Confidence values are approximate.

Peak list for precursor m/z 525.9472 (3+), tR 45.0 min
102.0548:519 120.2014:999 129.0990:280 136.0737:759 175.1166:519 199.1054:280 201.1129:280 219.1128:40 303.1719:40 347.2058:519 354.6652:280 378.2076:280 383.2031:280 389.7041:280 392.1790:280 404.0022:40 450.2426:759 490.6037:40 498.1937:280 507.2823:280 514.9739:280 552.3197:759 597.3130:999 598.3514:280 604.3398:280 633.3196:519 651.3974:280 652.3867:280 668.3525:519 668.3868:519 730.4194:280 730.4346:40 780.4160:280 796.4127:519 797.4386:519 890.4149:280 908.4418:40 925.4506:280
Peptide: KFIYVEQAFFQR (high, 99%)
Modifications: none | Monoisotopic mass: 1574.8245 Da | Precursor mass error: -3.0 ppm | Cleavages seen: 8 of 11
Interpreted peaks: 102.0548 = immonium E, 136.0737 = immonium Y, 175.1166 = y(1), 219.1128 = internal-AF, 303.1719 = y(2), 392.1790 = internal-YVE, 450.2426 = y(3), 552.3197 = b(4), 597.3130 = y(4), 651.3974 = b(5), 668.3525 = y(5), 780.4160 = b(6), 796.4127 = y(6), 908.4418 = y(7)-NH3, 925.4506 = y(7)

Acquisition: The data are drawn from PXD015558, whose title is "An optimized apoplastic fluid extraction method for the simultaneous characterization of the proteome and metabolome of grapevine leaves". Origin (species): Vitis vinifera. Digested with trypsin. Instrument: TripleTOF 6600.